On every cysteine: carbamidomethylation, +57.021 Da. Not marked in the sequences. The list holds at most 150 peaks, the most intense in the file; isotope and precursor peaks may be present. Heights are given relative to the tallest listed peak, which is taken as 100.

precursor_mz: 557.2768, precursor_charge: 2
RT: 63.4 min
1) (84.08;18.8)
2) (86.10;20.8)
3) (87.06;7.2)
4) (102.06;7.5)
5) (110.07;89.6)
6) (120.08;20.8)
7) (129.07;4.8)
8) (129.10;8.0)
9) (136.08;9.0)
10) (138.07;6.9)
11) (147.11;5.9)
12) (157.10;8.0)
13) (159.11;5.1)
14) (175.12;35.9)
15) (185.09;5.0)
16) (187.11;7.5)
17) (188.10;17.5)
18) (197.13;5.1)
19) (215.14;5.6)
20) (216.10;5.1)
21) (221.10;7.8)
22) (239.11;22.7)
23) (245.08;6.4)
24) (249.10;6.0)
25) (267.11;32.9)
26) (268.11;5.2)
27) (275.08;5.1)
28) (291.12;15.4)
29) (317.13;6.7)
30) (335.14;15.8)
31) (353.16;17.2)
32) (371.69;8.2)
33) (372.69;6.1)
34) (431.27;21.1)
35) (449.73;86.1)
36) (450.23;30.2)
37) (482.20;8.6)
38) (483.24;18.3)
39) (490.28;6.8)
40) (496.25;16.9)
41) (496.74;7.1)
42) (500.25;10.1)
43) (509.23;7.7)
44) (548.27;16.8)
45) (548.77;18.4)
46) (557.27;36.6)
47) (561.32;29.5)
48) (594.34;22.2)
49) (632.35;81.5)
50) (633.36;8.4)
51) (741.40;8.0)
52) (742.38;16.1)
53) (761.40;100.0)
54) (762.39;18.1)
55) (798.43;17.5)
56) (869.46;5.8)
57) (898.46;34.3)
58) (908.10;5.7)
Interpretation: NTHEAAMALR - 99%
Precursor mass error: -0.6 ppm; Share of listed intensity explained: 71%; Protein: Large ribosomal subunit protein uL22 (rpl-17, Q9BL19); Protein positions: 30-39; Organism: Caenorhabditis elegans; Observed mass: 1112.539 Da; Order not fixed by the main ion series: M7-L9
Identified fragments: 86.10 Imm-L/I, 87.06 a1, 102.06 Imm-E, 110.07 Imm-H, 175.12 y1, 188.10 a2, 216.10 b2, 221.10 int. TH-H2O, 239.11 int. TH, 249.10 int. HE-H2O, 267.11 int. HE, 268.11 int. HE 13C, 335.14 b3-H2O, 353.16 b3, 372.69 y7-NH3++, 449.73 y8++, 450.23 y8++ 13C, 482.20 b4, 490.28 y4, 500.25 y9++, 548.27 p-H2O++, 548.77 p-NH3++, 557.27 p++, 561.32 y5, 632.35 y6, 633.36 y6 13C, 761.40 y7, 898.46 y8
Probably co-isolated: EDAGFYAGKR (2+), giving 245.08 b2, 431.27 y4, 594.34 y5, 798.43 y7, 869.46 y8

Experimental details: The sample was taken from Caenorhabditis elegans. Sample conditions: material: whole animals, neuronal proteins labelled by TurboID; genotype: pkc-1(nj3) loss of function; pan-neuronal TurboID; time: young adult; extract: streptavidin-enriched proteins, total peptides. Digestion was done with trypsin. Acquired on Q Exactive HF with HCD.